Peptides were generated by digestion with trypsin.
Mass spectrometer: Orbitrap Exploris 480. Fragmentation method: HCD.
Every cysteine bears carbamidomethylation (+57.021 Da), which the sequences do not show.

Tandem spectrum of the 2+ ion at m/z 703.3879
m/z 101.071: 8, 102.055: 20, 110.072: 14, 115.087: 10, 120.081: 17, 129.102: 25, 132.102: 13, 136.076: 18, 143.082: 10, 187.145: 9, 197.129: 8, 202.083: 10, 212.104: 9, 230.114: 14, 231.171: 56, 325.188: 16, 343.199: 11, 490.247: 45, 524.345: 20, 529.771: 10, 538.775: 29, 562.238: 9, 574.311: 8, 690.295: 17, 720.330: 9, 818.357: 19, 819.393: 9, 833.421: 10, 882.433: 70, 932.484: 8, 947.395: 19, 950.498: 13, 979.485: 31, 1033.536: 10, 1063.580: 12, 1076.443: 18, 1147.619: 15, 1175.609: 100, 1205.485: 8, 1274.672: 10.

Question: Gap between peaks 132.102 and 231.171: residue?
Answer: Difference 99.069, in line with valine (V) (residue mass 99.068).

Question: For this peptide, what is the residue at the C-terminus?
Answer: Leucine or isoleucine, symbol L/I.

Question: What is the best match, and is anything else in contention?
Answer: AASILSSHDPPVVL
Match confidence: confident, 99%
Competing matches: none found

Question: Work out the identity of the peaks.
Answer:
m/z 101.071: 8 none, 102.055: 20 none, 110.072: 14 imm H, 115.087: 10 a2, 120.081: 17 none, 129.102: 25 none, 132.102: 13 y1, 136.076: 18 none, 143.082: 10 b2, 187.145: 9 none, 197.129: 8 internal PV, 202.083: 10 none, 212.104: 9 b3-H2O, 230.114: 14 b3, 231.171: 56 y2, 325.188: 16 b4-H2O, 343.199: 11 b4, 490.247: 45 b10^2, 524.345: 20 y5, 529.771: 10 b11-H2O^2, 538.775: 29 b11^2, 562.238: 9 none, 574.311: 8 none, 690.295: 17 none, 720.330: 9 none, 818.357: 19 none, 819.393: 9 none, 833.421: 10 none, 882.433: 70 b9, 932.484: 8 y9-H2O, 947.395: 19 none, 950.498: 13 y9, 979.485: 31 b10, 1033.536: 10 none, 1063.580: 12 y10, 1076.443: 18 none, 1147.619: 15 a12, 1175.609: 100 b12, 1205.485: 8 none, 1274.672: 10 b13.

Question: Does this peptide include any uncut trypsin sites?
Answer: No missed cleavages.

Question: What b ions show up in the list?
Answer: b2, b3, b4, b9, b10, b11, b12 and b13.